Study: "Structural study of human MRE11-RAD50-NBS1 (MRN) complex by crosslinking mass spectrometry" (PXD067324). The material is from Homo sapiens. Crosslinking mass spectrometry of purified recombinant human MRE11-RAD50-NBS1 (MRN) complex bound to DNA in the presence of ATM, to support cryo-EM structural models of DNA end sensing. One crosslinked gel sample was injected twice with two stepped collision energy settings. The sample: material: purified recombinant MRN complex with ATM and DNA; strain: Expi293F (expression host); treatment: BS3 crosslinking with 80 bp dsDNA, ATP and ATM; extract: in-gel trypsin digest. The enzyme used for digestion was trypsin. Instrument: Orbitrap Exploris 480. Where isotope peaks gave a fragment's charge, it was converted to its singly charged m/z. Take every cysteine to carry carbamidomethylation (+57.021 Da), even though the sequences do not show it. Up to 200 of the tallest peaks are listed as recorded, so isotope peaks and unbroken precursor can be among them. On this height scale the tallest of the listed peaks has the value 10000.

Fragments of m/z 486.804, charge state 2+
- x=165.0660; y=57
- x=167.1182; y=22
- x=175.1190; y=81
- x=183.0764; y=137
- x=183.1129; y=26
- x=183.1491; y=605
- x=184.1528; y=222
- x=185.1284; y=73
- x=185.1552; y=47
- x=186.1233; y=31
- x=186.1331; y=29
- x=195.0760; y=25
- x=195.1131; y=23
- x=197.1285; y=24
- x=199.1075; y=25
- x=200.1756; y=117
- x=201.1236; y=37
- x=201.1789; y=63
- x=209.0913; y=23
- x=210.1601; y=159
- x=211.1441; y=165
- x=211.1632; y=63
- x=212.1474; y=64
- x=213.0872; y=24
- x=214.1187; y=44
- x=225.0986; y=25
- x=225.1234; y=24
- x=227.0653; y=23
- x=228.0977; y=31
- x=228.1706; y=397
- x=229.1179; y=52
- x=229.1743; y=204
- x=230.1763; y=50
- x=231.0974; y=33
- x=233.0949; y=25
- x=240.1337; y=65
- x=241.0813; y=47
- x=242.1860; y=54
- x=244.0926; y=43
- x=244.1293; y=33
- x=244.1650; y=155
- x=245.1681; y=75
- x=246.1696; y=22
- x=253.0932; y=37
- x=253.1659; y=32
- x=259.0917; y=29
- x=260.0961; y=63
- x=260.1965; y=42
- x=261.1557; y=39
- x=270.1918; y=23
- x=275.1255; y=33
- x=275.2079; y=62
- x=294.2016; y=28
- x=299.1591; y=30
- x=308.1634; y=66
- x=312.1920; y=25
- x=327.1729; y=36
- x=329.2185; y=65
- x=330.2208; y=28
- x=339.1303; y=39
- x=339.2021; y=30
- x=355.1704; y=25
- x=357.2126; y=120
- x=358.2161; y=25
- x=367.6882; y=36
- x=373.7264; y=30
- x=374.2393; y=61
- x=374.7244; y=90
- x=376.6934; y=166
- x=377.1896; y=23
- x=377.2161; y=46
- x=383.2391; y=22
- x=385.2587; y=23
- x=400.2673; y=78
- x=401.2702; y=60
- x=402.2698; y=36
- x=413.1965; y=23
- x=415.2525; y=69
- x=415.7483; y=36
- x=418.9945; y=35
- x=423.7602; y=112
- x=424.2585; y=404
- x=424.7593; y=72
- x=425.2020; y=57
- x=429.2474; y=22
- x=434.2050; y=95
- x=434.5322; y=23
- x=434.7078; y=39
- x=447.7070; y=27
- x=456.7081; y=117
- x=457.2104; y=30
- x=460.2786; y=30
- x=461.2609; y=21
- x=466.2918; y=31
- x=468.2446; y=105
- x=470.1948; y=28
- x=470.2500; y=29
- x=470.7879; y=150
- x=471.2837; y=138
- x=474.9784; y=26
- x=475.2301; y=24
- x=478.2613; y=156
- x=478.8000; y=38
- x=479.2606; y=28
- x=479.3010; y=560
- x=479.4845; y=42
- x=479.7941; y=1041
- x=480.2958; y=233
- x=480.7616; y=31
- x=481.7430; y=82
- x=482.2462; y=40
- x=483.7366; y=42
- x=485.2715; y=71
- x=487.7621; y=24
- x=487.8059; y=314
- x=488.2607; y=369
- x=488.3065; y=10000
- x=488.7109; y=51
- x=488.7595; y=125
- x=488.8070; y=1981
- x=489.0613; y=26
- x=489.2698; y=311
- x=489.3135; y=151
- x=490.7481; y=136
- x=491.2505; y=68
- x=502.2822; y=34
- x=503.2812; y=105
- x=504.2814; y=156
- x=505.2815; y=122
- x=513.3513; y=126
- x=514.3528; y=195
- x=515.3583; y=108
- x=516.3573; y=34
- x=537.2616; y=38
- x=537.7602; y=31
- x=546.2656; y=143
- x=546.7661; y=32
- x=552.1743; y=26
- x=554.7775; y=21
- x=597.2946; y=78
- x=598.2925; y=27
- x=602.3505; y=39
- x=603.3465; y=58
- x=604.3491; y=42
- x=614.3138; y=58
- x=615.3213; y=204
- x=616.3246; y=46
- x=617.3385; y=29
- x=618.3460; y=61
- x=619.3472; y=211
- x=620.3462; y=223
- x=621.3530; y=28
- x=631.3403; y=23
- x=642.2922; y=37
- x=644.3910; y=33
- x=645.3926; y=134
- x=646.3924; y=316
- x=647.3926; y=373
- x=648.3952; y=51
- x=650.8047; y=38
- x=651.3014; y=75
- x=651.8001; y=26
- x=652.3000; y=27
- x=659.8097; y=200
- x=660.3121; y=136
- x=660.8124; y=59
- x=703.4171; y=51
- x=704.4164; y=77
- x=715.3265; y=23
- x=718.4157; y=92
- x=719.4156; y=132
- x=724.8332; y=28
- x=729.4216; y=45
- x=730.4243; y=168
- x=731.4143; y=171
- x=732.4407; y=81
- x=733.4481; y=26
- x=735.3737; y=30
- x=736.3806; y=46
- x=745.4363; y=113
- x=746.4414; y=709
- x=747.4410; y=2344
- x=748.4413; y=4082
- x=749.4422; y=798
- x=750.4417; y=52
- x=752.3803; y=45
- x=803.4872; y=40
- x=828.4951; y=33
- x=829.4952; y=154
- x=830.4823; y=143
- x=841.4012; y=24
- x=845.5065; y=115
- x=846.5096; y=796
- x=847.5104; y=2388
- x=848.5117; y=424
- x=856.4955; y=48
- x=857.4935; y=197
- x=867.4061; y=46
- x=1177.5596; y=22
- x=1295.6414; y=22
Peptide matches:
* KVTMLRPK	0.90
Molecular formula: C43H81N13O10S | Calculated mass: 971.5950 Da | Share of listed intensity explained: 4% | Cleavages seen: 5 of 7 | Protein match: Double-strand break repair protein MRE11 (MRE11, P49959) | Location: 197-204 | Precursor neutral mass: 971.593 Da
Peak annotations: 228.1706 b2+, 211.1441 b2-NH3+, 210.1601 b2-H2O+, 244.1650 y2+, 513.3513 y4+, 200.1756 a2+, 745.4363 y6+, 400.2673 y3+, 329.2185 b3+, 644.3910 y5+, 330.2208 b3+ isotope, 312.1920 b3-NH3+, 383.2391 y3-NH3+